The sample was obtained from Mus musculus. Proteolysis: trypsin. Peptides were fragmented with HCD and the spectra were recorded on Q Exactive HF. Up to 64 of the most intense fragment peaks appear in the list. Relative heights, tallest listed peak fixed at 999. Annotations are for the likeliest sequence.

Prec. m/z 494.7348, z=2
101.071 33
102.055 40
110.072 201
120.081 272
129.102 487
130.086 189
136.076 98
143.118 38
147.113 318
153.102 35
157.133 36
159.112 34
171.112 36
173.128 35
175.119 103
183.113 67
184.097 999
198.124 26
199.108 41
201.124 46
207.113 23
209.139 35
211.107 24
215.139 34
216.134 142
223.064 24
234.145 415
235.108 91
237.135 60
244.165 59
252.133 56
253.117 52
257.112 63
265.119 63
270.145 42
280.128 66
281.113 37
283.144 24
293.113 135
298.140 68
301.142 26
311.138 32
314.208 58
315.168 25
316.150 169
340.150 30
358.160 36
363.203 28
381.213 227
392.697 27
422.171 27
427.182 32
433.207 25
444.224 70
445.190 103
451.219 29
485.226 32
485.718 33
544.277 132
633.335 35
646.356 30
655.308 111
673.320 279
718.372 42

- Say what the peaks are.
  y1-H2O at 129.102; y2 at 234.145; y1 at 147.113; y5 at 673.320; imm. F at 120.081; y3 at 381.213; y1-NH3 at 130.086; b2 at 316.150; y2-H2O at 216.134; int EY at 293.113; y4 at 544.277; y5-H2O at 655.308; b3 at 445.190; imm. Y at 136.076; int FS at 235.108; b2-H2O at 298.140; int EY-CO at 265.119; imm. E at 102.055; int K[Succinyl]E at 358.160; b3-H2O at 427.182; int YF at 311.138; int K[Succinyl]E-H2O at 340.150; y6^2 at 451.219; y3-H2O at 363.203; int YF-CO at 283.144; int FS-CO at 207.113

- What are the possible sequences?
  SK[Succinyl]EYFSK
Confidence in the match: 99%

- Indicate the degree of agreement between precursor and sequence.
  The m/z calculates to 494.7347, so the error is +0.1 ppm.